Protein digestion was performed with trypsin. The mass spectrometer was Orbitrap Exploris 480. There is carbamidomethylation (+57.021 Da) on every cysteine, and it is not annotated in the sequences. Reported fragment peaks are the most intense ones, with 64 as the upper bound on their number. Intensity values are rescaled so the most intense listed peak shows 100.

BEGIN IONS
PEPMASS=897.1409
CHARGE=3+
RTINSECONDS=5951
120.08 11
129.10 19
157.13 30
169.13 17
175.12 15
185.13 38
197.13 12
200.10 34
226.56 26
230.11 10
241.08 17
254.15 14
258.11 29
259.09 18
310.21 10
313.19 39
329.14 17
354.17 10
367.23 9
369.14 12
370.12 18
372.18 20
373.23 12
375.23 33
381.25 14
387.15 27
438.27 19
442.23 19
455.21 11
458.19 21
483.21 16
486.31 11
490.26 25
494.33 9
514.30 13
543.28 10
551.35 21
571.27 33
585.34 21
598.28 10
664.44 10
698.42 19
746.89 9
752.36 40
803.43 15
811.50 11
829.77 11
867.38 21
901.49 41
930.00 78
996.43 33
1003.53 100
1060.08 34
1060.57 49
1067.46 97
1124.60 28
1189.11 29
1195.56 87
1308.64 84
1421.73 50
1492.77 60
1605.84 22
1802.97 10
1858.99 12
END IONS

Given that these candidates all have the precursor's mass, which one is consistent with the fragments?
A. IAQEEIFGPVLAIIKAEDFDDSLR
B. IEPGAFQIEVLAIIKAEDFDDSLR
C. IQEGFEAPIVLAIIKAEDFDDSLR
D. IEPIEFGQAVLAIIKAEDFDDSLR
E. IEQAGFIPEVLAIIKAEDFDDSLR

Candidate A. Matches (b and y ions) = 26 for A, 15 for B, 15 for C, 15 for D and 17 for E.

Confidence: 0.99
Explained peaks:
- immonium F, 120.08
- a2+, 157.13
- int PV-CO, 169.13
- y1+, 175.12
- b2+, 185.13
- int PV, 197.13
- int AQ, 200.10
- int QE-CO, 230.11
- int EE-H2O, 241.08
- int GPV, 254.15
- int QE, 258.11
- int EE, 259.09
- int PVL, 310.21
- b3+, 313.19
- int AQE, 329.14
- int EEI-H2O, 354.17
- int GPVL, 367.23
- int QEE-H2O, 369.14
- int EEI, 372.18
- y3+, 375.23
- int PVLA, 381.25
- int QEE, 387.15
- b4+, 442.23
- int AQEE, 458.19
- y4+, 490.26
- int PVLAI, 494.33
- a5+, 543.28
- b5+, 571.27
- y10++, 598.28
- y13++, 746.89
- y6+, 752.36
- y14++, 803.43
- y7+, 867.38
- y16++, 901.49
- y17++, 930.00
- y8+, 996.43
- y18++, 1003.53
- y19++, 1060.08
- y9+, 1067.46
- y20++, 1124.60
- y21++, 1189.11
- y10+, 1195.56
- y11+, 1308.64
- y12+, 1421.73
- y13+, 1492.77
- y14+, 1605.84
- y17+, 1858.99